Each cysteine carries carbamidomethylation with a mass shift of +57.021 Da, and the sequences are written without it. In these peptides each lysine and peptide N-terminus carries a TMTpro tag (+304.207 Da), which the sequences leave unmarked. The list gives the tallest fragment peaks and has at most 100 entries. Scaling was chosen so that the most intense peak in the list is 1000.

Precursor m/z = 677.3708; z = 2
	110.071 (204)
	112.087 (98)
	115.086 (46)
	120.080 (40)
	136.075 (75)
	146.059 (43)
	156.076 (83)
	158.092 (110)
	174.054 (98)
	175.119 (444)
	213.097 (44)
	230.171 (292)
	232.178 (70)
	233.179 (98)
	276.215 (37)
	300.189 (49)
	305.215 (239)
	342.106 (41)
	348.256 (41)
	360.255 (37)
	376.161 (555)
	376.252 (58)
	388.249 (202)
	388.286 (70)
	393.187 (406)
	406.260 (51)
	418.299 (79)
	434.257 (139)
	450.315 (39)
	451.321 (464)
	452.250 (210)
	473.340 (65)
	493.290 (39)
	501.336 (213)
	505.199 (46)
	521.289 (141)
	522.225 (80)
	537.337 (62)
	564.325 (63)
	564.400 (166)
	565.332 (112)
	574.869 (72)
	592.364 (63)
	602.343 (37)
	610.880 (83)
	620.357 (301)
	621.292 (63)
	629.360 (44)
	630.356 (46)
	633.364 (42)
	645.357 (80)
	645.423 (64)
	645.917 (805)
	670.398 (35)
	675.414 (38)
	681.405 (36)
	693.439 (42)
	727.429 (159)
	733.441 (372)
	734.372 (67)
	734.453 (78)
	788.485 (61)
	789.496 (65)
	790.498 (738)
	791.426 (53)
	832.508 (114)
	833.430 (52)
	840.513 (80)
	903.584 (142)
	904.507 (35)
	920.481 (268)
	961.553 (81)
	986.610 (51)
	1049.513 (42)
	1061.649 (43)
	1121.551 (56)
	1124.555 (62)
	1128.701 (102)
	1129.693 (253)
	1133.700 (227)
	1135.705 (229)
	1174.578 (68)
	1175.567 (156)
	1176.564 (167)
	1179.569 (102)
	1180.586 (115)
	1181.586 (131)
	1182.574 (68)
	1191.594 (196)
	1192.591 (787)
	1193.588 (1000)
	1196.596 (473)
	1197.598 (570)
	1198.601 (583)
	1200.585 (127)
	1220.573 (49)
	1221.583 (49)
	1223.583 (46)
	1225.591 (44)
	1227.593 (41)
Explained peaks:
175.12 y_1 +R
393.19 y_2 +W(diox)
522.23 y_3 +E
621.29 y_4 +V
734.37 y_5 +L
920.48 y_7 +SV
434.26 b_1 +E
521.29 b_2 +S
620.36 b_3 +V
733.44 b_4 +L
832.51 b_5 +V
961.55 b_6 +E
158.09 y_1-NH3
376.16 y_2-NH3
505.20 y_3-NH3
602.34 b_3-H2O
406.26 a_1
493.29 a_2
592.36 a_3
300.19 int. SVL
112.09 immonium R-NH3
305.22 tag ion
Possible sequences:
  ESVLVEW(diox)R (confidence 0.90)
PTMs: dioxidation on W7
Elemental formula: C54[13C]7H97N13[15N]2O19
Theoretical neutral mass: 1352.7261 Da
Precursor mass error: +0.7 ppm
Explained intensity: 24%
Bonds covered: 7 of 7
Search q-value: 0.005
Observed mass: 1352.727 Da
Order taken from the database: none

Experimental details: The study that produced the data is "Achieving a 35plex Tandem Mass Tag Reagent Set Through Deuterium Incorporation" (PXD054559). The biological material was derived from Homo sapiens. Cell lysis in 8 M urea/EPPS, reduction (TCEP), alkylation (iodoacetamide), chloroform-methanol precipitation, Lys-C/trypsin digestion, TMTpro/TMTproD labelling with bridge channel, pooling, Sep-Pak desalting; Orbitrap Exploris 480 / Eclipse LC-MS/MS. Sample details: material: cells. enzyme=trypsin. Precursors were fragmented using HCD.